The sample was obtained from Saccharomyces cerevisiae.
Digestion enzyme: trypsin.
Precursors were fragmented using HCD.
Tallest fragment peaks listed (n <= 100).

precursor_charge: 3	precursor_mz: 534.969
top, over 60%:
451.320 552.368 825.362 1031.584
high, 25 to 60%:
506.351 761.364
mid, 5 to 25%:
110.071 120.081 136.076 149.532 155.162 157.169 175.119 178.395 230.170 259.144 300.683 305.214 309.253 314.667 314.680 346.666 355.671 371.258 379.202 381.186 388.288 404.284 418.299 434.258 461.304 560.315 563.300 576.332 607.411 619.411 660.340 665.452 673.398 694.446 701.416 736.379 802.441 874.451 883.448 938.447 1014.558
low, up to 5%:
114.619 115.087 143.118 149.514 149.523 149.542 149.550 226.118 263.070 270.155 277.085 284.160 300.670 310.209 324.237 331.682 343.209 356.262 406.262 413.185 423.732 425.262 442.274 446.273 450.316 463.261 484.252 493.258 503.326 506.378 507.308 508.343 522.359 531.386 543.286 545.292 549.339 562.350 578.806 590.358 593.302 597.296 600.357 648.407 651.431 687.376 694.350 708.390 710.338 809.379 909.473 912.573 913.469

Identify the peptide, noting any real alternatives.
[TMTpro]-EEM[Oxidation]DLITK[TMTpro] - high, 99%

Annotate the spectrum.
305.214 -> tag ion, 406.262 -> a1, 434.258 -> b1, 451.320 -> y1, 545.292 -> b2-H2O, 552.368 -> y2, 563.300 -> b2, 665.452 -> y3, 710.338 -> b3, 761.364 -> b4-CH4SO, 825.362 -> b4, 874.451 -> b5-CH4SO, 938.447 -> b5

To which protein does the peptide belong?
Obg-like ATPase 1 (OLA1, P38219), residues 185 to 192.